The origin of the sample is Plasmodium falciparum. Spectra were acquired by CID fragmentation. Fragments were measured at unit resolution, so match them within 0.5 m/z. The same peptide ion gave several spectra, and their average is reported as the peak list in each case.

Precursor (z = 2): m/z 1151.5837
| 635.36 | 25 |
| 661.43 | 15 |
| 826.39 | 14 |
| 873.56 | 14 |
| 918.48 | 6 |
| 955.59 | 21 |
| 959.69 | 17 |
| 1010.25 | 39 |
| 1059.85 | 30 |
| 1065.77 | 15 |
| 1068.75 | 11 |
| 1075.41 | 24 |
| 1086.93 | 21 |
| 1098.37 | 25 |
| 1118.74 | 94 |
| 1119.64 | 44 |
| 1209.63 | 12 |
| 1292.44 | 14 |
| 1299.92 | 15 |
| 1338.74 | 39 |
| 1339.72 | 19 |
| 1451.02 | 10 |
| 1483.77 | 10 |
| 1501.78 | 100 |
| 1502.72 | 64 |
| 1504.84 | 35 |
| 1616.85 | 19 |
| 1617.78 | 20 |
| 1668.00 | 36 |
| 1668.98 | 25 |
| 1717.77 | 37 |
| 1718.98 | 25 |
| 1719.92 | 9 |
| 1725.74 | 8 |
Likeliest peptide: IAVTSLTDYGDVIRYPEDFK
Posterior probability: 90%
Modified residues: none | Elemental formula: C105H160N24O34 | Cleavages seen: 9 of 19 | Taxon: Plasmodium falciparum | Order taken from the database: I1-A2, S5-L6, G10-R14, P16-K20
Peak identities:
mz,ion
635.36,y5
1338.74,y11
1501.78,y12
1616.85,y13
1717.77,y14
959.69,y16^2+
1010.25,y17^2+
1059.85,y18^2+
1504.84,b14
1668.00,b15
1483.77,y12-H2O
1339.72,y11 isotope
1502.72,y12 isotope
1617.78,y13 isotope
1668.98,b15 isotope